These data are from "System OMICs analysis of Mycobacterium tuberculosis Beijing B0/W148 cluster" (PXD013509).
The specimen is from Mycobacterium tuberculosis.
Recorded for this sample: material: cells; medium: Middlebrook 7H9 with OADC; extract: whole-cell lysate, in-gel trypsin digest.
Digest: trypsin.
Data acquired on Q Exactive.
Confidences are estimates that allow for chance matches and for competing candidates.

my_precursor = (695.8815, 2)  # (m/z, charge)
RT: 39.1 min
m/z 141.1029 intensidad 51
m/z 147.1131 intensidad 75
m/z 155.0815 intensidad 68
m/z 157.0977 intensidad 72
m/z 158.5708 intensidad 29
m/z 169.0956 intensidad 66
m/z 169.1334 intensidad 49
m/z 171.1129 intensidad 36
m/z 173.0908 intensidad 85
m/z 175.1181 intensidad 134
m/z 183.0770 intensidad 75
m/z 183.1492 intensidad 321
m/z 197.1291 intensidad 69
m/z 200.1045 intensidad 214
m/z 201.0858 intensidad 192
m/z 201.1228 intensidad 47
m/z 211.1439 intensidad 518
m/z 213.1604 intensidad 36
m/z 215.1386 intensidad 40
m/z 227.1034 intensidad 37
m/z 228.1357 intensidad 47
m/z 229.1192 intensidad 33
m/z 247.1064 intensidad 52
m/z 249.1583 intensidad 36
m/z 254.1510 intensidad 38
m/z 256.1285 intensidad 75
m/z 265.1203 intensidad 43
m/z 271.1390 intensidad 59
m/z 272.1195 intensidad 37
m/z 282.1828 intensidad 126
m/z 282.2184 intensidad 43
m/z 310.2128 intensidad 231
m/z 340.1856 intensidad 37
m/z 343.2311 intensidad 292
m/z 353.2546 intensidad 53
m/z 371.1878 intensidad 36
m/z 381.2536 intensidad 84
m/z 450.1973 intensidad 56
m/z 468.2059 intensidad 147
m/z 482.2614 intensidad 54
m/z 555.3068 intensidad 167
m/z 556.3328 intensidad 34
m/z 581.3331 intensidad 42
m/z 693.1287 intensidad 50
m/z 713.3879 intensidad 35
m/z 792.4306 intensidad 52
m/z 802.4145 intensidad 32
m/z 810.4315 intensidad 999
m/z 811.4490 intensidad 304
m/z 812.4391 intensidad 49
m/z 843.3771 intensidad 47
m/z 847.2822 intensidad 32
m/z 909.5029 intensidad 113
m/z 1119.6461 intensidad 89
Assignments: 147.11 y1+, 343.23 y3+, 555.31 y5+, 713.39 y7+, 810.43 y8+, 909.50 y9+, 1119.65 y11+, 201.09 b2+, 272.12 b3+, 482.26 b5+, 581.33 b6+, 792.43 y8-H2O+, 183.08 b2-H2O+, 173.09 a2+, 254.15 internal-VPG, 256.13 internal-PGT, 282.18 internal-APL, 310.21 internal-PLV, 468.21 internal-PGTPD
ID: AQ[Deamidated]APLVPGTPDPVK
Certainty: 0.95
Close rivals: -
Modified residues: deamidation on Q2; Formula: C63H103N15O20; Monoisotopic mass: 1389.7504 Da; Mass error: -1.4 ppm; Matched intensity: 50%; Backbone bonds with an ion: 8 of 13; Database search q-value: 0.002; Taxon: Mycobacterium tuberculosis; Measured neutral mass: 1389.748 Da